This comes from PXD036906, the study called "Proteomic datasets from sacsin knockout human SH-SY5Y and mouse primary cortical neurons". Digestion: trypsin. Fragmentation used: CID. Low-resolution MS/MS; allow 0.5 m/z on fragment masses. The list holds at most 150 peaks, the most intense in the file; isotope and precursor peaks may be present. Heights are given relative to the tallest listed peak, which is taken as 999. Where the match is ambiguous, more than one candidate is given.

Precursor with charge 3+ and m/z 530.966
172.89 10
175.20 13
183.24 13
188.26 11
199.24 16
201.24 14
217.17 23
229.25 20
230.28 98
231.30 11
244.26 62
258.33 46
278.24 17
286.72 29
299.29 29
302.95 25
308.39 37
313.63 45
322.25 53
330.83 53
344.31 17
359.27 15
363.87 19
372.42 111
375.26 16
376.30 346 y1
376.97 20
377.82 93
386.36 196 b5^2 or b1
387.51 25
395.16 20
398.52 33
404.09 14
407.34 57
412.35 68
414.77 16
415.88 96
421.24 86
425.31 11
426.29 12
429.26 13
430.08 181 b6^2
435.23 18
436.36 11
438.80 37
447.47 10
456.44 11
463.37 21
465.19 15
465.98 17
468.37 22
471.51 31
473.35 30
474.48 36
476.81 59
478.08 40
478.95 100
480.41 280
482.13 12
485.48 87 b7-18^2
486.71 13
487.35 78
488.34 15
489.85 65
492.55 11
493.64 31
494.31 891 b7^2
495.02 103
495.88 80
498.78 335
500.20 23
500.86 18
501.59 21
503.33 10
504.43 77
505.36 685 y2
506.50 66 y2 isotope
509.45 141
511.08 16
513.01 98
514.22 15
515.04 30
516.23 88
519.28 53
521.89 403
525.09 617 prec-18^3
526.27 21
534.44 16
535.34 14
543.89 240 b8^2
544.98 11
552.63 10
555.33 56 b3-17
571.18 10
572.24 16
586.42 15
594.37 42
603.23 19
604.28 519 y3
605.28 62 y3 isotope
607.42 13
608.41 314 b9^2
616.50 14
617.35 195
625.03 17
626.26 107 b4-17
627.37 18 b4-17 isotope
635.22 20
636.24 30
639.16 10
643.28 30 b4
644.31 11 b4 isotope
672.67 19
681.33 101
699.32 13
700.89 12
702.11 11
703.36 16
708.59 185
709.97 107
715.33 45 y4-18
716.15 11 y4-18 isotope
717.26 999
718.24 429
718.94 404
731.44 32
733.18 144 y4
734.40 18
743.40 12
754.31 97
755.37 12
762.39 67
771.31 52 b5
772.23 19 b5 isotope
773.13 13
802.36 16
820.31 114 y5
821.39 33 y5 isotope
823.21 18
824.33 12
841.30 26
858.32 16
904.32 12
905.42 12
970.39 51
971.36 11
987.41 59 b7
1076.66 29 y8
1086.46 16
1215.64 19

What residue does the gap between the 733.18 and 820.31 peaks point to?
The match is serine (S): gap 87.13, residue mass 87.03.

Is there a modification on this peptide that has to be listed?
Yes, it carries a TMT 6/10/11-plex tag on the N-terminus and a TMT 6/10/11-plex tag on K10.

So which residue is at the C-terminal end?
That is lysine (K).

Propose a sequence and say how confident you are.
* [TMT6plex]-REGAQSEVEK[TMT6plex] - 99%

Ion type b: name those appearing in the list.
b4, b5, b6, b7, b8 and b9.

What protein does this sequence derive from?
ATPase family gene 2 protein homolog A (Afg2a, Q3UMC0), residues 462 to 471.

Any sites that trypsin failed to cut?
Yes: after R1 (1 in all).